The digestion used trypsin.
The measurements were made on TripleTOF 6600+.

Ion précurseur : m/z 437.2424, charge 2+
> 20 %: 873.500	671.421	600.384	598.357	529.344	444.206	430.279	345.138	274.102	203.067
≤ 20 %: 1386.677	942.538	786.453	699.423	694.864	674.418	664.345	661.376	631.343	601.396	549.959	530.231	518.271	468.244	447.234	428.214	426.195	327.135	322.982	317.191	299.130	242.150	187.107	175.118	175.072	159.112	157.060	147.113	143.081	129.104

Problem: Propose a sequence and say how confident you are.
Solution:
1. SDAAVIAAR	secure, 99%

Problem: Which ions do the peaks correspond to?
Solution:
m/z 143.081: int(AA)
m/z 175.072: a2
m/z 175.118: y1
m/z 203.067: b2
m/z 242.150: int(AAV)
m/z 274.102: b3
m/z 317.191: y3
m/z 327.135: b4-H2O
m/z 345.138: b4
m/z 426.195: b5-H2O
m/z 430.279: y4
m/z 444.206: b5
m/z 529.344: y5
m/z 600.384: y6
m/z 671.421: y7
m/z 786.453: y8